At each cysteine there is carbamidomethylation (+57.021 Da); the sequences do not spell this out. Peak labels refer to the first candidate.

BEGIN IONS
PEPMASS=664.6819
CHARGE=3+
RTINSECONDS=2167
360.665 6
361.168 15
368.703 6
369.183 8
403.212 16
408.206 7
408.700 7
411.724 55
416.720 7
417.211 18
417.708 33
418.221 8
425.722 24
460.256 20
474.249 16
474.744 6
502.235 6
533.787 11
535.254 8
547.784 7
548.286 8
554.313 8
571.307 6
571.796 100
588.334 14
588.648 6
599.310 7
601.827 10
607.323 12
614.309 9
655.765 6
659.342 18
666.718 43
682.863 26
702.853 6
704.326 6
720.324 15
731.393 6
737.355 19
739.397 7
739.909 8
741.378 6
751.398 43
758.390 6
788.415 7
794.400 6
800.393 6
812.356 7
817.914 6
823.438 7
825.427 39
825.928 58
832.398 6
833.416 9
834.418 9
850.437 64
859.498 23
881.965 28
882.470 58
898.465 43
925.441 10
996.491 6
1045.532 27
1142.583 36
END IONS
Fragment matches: y5 (588.334) | y6 +Y (751.398) | y7 +F (898.465) | y8 +F (1045.532) | y9 +P (1142.583) | y9++ (571.796) | b6 (737.355) | b6++ (369.183) | b7 +L (850.437) | b7++ (425.722) | b8++ +P (474.249) | b9++ +F (547.784) | b11++ +FY (702.853) | y5-NH3 (571.307) | b6-NH3 (720.324) | b6-NH3++ (360.665) | b7-NH3 (833.416) | b7-H2O++ (416.720) | b7-NH3++ (417.211) | int PFFYQE (812.356) | b9++ M+1 (548.286)
Best hit: HVKEENLPFFYQELAK
Probability correct: 0.90
Modifications: none
Chemical formula: C94H138N22O26
Calculated monoisotopic mass: 1991.0153 Da
Intensity explained: 43%
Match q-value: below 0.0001
Stretches of unproven order: H1-N6, Q12-K16

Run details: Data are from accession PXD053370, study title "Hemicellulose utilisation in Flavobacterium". The sample material stems from Flavobacterium sp. F52. Experimental condition: strain: DSM2064 (UW101); material: whole cells; medium: minimal A medium with xyloglucan. Proteins were subjected to digestion with trypsin. For these measurements the instrument was Orbitrap Fusion.